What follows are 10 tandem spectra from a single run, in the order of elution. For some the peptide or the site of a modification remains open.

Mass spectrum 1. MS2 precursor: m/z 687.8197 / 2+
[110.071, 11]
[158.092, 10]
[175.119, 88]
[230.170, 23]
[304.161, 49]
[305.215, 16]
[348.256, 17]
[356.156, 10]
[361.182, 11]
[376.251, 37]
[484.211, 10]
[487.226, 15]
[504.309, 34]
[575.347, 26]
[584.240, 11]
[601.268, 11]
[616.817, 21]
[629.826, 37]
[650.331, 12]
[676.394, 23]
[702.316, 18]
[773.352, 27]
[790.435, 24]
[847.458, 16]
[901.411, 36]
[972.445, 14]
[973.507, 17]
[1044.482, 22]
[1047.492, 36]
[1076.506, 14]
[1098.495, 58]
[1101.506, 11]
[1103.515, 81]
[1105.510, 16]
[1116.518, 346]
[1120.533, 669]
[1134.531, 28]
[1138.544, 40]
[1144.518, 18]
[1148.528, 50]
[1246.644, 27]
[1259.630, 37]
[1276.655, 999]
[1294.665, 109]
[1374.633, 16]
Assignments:
| m/z | ion |
|---|---|
| 175.12 | y1 +R |
| 304.16 | y2 +E |
| 376.25 | b1 +(tmtpro)-A |
| 504.31 | b2 +Q |
| 575.35 | b3 +A |
| 676.39 | b4 +T |
| 790.44 | b5 +N |
| 847.46 | b6 +G |
| 158.09 | y1-NH3 |
| 487.23 | y5-H3PO4 |
| 601.27 | y6-H3PO4 |
| 702.32 | y7-H3PO4 |
| 773.35 | y8-H3PO4 |
| 901.41 | y9-H3PO4 |
| 973.51 | b8-H3PO4 |
| 348.26 | a1 |
| 1374.63 | p |
| 305.22 | cleaved tag |
Candidates, best first:
1. (tmtpro)-AQATNGGS(ph)ER | 0.90
Molecular formula: C45[13C]7H89N16[15N]2O23P; Calculated monoisotopic mass: 1373.6261 Da; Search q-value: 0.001; Protein match: F-box protein 41 (Fbxo41, A0A0G2K9A9); Residues: 442-451

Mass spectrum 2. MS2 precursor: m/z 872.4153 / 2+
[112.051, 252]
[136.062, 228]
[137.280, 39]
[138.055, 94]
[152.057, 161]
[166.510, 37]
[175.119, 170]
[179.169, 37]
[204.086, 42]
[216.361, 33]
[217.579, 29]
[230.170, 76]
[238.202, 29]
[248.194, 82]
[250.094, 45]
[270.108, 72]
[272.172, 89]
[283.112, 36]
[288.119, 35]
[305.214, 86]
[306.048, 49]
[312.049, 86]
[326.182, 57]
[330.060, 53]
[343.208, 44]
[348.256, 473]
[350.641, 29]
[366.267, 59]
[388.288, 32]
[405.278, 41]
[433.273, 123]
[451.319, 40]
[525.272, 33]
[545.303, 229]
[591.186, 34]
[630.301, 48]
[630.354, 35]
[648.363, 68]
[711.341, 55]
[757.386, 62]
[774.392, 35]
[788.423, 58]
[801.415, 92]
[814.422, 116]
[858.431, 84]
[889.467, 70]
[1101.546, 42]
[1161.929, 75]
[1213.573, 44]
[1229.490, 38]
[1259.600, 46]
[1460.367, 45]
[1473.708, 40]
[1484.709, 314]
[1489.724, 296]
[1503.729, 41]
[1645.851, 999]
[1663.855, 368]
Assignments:
| m/z | ion |
|---|---|
| 175.12 | y1 +R |
| 343.21 | y3 +PA |
| 545.30 | y5 +TT |
| 757.39 | y7 +PD |
| 858.43 | y8 +T |
| 433.27 | b1 +(tmtpro)-Q |
| 648.36 | b3 +SQ |
| 326.18 | y3-NH3 |
| 1213.57 | y12-H3PO4 |
| 630.35 | b3-H2O |
| 788.42 | b5-H3PO4 |
| 889.47 | b6-H3PO4 |
| 1101.55 | b8-H3PO4 |
| 405.28 | a1 |
| 305.21 | cleaved tag |
Candidates, best first:
1. (tmtpro)-QSQGT(ph)TPDTTPAR | 0.90
Molecular formula: C62[13C]7H116N19[15N]2O29P; Calculated monoisotopic mass: 1742.8161 Da; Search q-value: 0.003

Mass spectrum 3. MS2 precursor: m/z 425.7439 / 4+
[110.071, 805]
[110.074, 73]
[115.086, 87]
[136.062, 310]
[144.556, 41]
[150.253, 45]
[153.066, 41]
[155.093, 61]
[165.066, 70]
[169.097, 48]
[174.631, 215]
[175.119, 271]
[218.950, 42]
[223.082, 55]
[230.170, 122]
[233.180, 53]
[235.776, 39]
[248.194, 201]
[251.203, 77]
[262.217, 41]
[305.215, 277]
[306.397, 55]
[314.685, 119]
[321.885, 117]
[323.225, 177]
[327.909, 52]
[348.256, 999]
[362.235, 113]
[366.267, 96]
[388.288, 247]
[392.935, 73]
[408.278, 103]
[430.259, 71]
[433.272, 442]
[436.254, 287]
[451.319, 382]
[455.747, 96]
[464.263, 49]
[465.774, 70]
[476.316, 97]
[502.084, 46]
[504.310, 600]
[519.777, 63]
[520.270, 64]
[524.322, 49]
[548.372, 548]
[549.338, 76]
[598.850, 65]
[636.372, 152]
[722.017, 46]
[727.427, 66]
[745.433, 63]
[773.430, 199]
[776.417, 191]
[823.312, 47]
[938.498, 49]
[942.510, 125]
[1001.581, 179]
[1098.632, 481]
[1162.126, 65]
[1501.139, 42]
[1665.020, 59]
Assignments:
| m/z | ion |
|---|---|
| 451.32 | y1 +K(tmtpro) |
| 548.37 | y2 +P |
| 436.25 | b1 +(tmtpro)-M |
| 549.34 | b2 +I |
| 636.37 | b3 +S |
| 773.43 | b4 +H |
| 455.75 | b5^2 +H |
| 519.78 | b6^2 +Q |
| 745.43 | a4 |
| 110.07 | immonium H |
| 305.22 | cleaved tag |
Candidates, best first:
1. (tmtpro)-MISHHQNPK(tmtpro) | 0.99
Molecular formula: C62[13C]14H124N18[15N]4O19S; Calculated monoisotopic mass: 1698.9485 Da; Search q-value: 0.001; Protein match: NADH-ubiquinone oxidoreductase chain 2 (ND2, Q5UAJ8); Residues: 313-321

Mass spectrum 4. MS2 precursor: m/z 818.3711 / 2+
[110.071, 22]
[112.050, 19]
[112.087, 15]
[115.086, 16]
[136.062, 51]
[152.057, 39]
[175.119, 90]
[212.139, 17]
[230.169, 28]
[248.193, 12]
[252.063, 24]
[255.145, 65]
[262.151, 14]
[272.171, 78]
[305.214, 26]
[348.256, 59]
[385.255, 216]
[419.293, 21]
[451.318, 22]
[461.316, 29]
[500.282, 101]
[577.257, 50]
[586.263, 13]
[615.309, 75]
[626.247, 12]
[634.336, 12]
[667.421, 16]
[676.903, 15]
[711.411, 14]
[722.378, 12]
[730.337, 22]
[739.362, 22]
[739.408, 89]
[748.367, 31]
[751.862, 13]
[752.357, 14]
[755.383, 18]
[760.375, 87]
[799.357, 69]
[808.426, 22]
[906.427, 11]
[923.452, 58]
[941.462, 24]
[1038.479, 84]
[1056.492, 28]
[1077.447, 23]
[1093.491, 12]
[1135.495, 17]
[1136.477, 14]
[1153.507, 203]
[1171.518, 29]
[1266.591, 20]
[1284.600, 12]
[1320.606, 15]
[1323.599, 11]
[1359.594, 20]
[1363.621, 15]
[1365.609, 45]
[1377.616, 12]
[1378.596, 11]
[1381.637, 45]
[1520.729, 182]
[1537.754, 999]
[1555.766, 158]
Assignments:
| m/z | ion |
|---|---|
| 175.12 | y1 +R |
| 272.17 | y2 +P |
| 385.26 | y3 +L |
| 500.28 | y4 +D |
| 615.31 | y5 +D |
| 730.34 | y6 +D |
| 461.32 | b1 +(tmtpro)-R |
| 739.41 | b3 +YD |
| 626.25 | b7^2 |
| 255.15 | y2-NH3 |
| 799.36 | y7-H3PO4 |
| 1077.45 | y9-H3PO4 |
| 722.38 | b3-NH3 |
| 808.43 | b4-H3PO4 |
| 923.45 | b5-H3PO4 |
| 1038.48 | b6-H3PO4 |
| 1153.51 | b7-H3PO4 |
| 577.26 | b7-H3PO4^2 |
| 1266.59 | b8-H3PO4 |
| 711.41 | a3 |
| 112.09 | immonium R-NH3 |
| 305.21 | cleaved tag |
Candidates, best first:
1. (tmtpro)-RYDS(ph)DDDLPR | 0.99
Molecular formula: C59[13C]7H104N17[15N]2O27P; Calculated monoisotopic mass: 1634.7262 Da; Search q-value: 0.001

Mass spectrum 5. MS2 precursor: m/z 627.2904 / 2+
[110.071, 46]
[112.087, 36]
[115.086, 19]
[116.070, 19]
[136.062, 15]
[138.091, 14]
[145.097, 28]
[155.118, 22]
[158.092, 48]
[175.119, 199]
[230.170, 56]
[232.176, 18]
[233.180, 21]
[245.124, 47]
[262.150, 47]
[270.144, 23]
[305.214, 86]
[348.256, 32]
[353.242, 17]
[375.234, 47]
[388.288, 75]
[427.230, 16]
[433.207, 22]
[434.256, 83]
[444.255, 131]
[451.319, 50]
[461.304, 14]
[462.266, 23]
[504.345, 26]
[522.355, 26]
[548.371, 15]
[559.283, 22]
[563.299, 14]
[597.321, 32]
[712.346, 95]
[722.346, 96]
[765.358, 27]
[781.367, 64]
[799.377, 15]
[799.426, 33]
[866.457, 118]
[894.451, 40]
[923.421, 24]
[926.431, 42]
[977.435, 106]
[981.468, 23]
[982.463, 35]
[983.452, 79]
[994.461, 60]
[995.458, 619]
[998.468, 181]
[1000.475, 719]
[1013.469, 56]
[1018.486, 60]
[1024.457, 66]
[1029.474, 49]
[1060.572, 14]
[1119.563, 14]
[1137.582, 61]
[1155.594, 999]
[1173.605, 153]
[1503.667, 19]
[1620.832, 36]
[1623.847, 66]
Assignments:
| m/z | ion |
|---|---|
| 175.12 | y1 +R |
| 262.15 | y2 +S |
| 375.23 | y3 +I |
| 434.26 | b1 +(tmtpro)-E |
| 597.32 | b2 +Y |
| 712.35 | b3 +D |
| 158.09 | y1-NH3 |
| 245.12 | y2-NH3 |
| 444.26 | y4-H3PO4 |
| 559.28 | y5-H3PO4 |
| 722.35 | y6-H3PO4 |
| 781.37 | b4-H3PO4 |
| 894.45 | b5-H3PO4 |
| 112.09 | immonium R-NH3 |
| 305.21 | cleaved tag |
Candidates, best first:
1. (tmtpro)-EYDS(ph)ISR | 0.99
Molecular formula: C44[13C]7H82N11[15N]2O21P; Calculated monoisotopic mass: 1252.5661 Da; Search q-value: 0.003; Protein match: Alpha-soluble NSF attachment protein (Napa, P54921); Residues: 265-271

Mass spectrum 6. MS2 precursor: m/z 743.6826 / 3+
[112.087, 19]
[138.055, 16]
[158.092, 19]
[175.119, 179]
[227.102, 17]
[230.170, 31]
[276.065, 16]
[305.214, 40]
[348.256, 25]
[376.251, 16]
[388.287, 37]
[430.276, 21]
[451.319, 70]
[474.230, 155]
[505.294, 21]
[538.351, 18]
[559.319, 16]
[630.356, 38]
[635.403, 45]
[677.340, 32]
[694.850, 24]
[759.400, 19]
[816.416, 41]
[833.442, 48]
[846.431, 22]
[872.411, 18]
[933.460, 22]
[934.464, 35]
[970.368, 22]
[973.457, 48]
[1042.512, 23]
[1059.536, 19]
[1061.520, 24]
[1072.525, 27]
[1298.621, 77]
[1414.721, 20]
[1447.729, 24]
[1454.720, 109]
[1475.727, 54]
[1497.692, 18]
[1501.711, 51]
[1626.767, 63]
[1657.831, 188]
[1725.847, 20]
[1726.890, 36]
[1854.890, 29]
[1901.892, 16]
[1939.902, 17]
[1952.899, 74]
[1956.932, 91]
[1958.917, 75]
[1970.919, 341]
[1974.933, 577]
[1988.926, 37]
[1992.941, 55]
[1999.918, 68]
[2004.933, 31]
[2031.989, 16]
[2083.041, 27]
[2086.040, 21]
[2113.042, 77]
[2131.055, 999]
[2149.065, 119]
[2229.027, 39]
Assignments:
| m/z | ion |
|---|---|
| 175.12 | y1 +R |
| 474.23 | y4 +PSD |
| 376.25 | b1 +(tmtpro)-A |
| 505.29 | b2 +E |
| 677.34 | b4 +GD |
| 833.44 | b5 +R |
| 1059.54 | b7 +PE |
| 694.85 | b10^2 +VTE |
| 1475.73 | b11 +S |
| 1939.90 | b15 |
| 158.09 | y1-NH3 |
| 872.41 | y8-H3PO4 |
| 973.46 | y9-H3PO4 |
| 1072.53 | y10-H3PO4 |
| 1298.62 | y12-H3PO4 |
| 1454.72 | y13-H3PO4 |
| 1626.77 | y15-H3PO4 |
| 816.42 | b5-NH3 |
| 1042.51 | b7-NH3 |
| 1657.83 | b13-H3PO4 |
| 1956.93 | b16-H3PO4 |
| 348.26 | a1 |
| 1447.73 | a11 |
| 2229.03 | p |
| 112.09 | immonium R-NH3 |
| 305.21 | cleaved tag |
Candidates, best first:
1. (tmtpro)-AEGDRPEVTESIS(ph)PSDR | 0.98
Molecular formula: C82[13C]7H147N24[15N]2O38P; Calculated monoisotopic mass: 2228.0283 Da; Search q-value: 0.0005

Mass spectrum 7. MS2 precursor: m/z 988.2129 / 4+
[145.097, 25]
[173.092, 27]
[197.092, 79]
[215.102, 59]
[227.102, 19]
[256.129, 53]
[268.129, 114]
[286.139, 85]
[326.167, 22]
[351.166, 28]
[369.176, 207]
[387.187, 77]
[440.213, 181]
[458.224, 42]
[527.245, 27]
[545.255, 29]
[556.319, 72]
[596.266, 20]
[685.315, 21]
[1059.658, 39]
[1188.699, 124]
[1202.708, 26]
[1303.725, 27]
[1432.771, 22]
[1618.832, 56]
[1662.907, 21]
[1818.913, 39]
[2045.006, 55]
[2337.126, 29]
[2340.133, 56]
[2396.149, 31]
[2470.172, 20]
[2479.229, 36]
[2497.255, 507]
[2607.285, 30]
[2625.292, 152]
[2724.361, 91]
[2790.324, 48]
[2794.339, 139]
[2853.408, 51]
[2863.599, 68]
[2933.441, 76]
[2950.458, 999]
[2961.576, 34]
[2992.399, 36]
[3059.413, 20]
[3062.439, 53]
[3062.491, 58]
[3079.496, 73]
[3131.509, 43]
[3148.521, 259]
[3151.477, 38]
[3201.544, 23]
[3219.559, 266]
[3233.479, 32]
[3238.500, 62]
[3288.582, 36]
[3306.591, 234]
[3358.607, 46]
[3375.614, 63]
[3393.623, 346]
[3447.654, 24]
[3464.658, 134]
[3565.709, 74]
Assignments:
| m/z | ion |
|---|---|
| 556.32 | y6 |
| 1059.66 | y8 +AK(tmtpro) |
| 1188.70 | y9 +E |
| 1303.73 | y10 +D |
| 1432.77 | y11 +E |
| 1618.83 | y13 +GE |
| 1818.91 | y15 +AE |
| 2045.01 | y17 +PE |
| 2497.26 | y21 |
| 215.10 | b2 +(ac)-AT |
| 286.14 | b3 +A |
| 387.19 | b4 +T |
| 458.22 | b5 +A |
| 545.26 | b6 +S |
| 2479.23 | y21-H2O |
| 2933.44 | y25-H2O |
| 3062.49 | y26-H2O |
| 197.09 | b2-H2O |
| 268.13 | b3-H2O |
| 369.18 | b4-H2O |
| 440.21 | b5-H2O |
| 527.25 | b6-H2O |
| 685.32 | b8-H2O |
| 145.10 | int. TA-CO |
| 173.09 | int. TA |
| 227.10 | int. EP |
| 326.17 | int. PEV |
Candidates, best first:
1. (ac)-ATATASSAS(ph)EPEVEPQARPEAEGEEDEAK(tmtpro)PAGVGR | 0.50
2. (ac)-ATATASS(ph)ASEPEVEPQARPEAEGEEDEAK(tmtpro)PAGVGR | 0.35
These differ only in where the modification sits.
Protein match: Spliceosome associated factor 3, U4/U6 recycling protein (Sart3, D3ZAS8); Residues: 2-36

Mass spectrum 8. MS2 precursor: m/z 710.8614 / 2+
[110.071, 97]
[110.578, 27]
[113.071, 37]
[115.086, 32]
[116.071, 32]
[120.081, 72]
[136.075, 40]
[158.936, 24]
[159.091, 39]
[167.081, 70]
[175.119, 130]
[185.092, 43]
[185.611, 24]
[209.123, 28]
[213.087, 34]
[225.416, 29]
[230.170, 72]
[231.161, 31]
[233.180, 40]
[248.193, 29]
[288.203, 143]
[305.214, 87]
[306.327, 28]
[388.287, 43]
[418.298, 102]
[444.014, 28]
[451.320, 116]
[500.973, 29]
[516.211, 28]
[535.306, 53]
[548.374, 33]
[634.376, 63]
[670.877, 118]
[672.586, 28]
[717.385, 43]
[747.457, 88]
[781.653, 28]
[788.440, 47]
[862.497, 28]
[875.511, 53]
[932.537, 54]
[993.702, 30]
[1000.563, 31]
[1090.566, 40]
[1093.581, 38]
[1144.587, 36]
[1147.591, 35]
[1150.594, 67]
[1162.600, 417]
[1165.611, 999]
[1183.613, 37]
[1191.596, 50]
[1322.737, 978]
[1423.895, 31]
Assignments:
| m/z | ion |
|---|---|
| 175.12 | y1 +R |
| 535.31 | b2 +(tmtpro)-TE |
| 634.38 | b3 +V |
| 747.46 | b4 +L |
| 875.51 | b5 +Q |
| 932.54 | b6 +G |
| 788.44 | y7-H3PO4 |
| 120.08 | immonium F |
| 305.21 | cleaved tag |
Candidates, best first:
1. (tmtpro)-TEVLQGFS(ph)R | 0.90
Molecular formula: C53[13C]7H99N14[15N]2O21P; Calculated monoisotopic mass: 1419.7084 Da; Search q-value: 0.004; Protein match: Rap1 GTPase-activating protein (Rap1gap, A0A8I5ZN32); Residues: 649-657

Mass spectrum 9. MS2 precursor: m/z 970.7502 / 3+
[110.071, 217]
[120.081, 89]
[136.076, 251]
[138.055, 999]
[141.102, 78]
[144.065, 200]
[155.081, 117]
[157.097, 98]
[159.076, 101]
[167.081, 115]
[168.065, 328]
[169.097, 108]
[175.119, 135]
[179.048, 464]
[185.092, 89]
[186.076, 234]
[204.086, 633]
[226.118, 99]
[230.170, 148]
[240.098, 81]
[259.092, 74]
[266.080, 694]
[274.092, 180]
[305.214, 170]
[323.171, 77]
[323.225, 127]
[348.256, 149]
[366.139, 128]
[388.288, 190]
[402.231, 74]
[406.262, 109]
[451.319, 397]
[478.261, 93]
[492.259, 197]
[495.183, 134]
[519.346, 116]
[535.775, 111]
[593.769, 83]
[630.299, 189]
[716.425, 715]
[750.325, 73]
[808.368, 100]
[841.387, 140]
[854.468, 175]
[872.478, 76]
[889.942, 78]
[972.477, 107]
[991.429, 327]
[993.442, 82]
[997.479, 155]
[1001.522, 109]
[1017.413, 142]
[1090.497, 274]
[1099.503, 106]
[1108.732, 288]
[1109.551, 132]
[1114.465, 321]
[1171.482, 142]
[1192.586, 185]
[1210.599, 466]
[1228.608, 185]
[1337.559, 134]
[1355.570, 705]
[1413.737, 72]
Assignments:
| m/z | ion |
|---|---|
| 179.05 | y1 +C(cam) |
| 266.08 | y2 +S |
| 1017.41 | y9 |
| 1114.47 | y10 +P |
| 1171.48 | y11 +G |
| 1355.57 | y13 +PS |
| 406.26 | b1 +(tmtpro)-T |
| 519.35 | b2 +L |
| 1337.56 | y13-H2O |
| 716.43 | b4-H3PO4 |
| 1099.50 | b7-H3PO4 |
| 110.07 | immonium H |
| 305.21 | cleaved tag |
Candidates, best first:
1. (tmtpro)-TLS(ph)QSS(ph)ESGTLPSGPPGHTMEVSC(cam) | 0.45
2. (tmtpro)-TLSQS(ph)S(ph)ESGTLPSGPPGHTMEVSC(cam) | 0.25
3. (tmtpro)-TLS(ph)QSSES(ph)GTLPSGPPGHTMEVSC(cam) | 0.05
4. (tmtpro)-TLSQS(ph)SES(ph)GTLPSGPPGHTMEVSC(cam) | 0.05
These differ only in where the modification sits.

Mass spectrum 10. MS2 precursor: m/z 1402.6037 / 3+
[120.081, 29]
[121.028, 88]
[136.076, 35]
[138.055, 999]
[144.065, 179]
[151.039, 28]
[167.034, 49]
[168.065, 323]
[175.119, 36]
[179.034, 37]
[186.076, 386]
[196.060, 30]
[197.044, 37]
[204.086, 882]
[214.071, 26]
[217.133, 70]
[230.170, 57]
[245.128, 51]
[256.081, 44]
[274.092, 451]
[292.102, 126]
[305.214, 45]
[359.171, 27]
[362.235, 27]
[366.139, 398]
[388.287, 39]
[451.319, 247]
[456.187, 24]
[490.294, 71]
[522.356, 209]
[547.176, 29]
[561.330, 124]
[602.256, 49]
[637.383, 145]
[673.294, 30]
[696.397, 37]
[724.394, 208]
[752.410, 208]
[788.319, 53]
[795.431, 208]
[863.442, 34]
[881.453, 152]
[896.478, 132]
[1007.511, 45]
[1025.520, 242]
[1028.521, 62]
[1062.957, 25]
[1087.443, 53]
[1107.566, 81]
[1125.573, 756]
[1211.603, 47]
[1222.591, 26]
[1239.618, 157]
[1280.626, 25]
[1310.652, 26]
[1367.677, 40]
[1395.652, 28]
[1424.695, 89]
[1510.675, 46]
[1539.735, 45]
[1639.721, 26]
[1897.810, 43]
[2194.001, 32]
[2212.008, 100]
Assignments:
| m/z | ion |
|---|---|
| 451.32 | y1 +K(tmtpro) |
| 522.36 | y2 +A |
| 637.38 | y3 +D |
| 752.41 | y4 +D |
| 881.45 | y5 +E |
| 1028.52 | y6 +F |
| 1125.57 | y7 +P |
| 1239.62 | y8 +N |
| 1310.65 | y9 +A |
| 1367.68 | y10 +G |
| 1424.70 | y11 +G |
| 362.24 | b1 +(tmtpro)-G |
| 490.29 | b2 +Q |
| 561.33 | b3 +A |
| 724.39 | b4 +Y |
| 795.43 | b5 +A |
| 896.48 | b6 +T |
| 1025.52 | b7 +E |
| 1211.60 | b8 +W |
| 863.44 | y5-H2O |
| 1107.57 | y7-H2O |
| 1222.59 | y8-NH3 |
| 2194.00 | y19-NH3 |
| 1007.51 | b7-H2O |
| 1280.63 | b9-H3PO4 |
| 1395.65 | b10-H3PO4 |
| 1510.68 | b11-H3PO4 |
| 1639.72 | b12-H3PO4 |
| 1897.81 | b15-H3PO4 |
| 696.40 | a4 |
| 217.13 | int. PF-CO |
| 245.13 | int. PF |
| 359.17 | int. NPF |
| 602.26 | int. PFGGNE |
| 120.08 | immonium F |
| 136.08 | immonium Y |
| 305.21 | cleaved tag |
Candidates, best first:
1. (tmtpro)-GQAYATEWS(ph)DDESGNPFGGNEANGGANPFEDDAK(tmtpro) | 0.95
Molecular formula: C164[13C]14H256N43[15N]4O69P; Calculated monoisotopic mass: 4204.8057 Da; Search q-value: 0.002; Protein match: Protein kinase C and casein kinase substrate in neurons protein 1 (Pacsin1, Q9Z0W5); Residues: 350-383

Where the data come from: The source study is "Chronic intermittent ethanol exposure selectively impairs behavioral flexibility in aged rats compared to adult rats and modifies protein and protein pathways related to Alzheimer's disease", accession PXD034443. The sample was prepared from Rattus norvegicus. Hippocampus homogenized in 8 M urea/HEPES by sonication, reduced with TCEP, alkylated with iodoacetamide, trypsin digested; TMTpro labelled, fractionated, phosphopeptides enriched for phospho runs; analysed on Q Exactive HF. Experimental condition: material: hippocampus; time: aged (70 weeks old at start); extract: phosphopeptide enrichment; tmt mix: ethanol gavage and water gavage rats; fraction: 11. The enzyme used for digestion was trypsin. Acquisition was done on Q Exactive HF.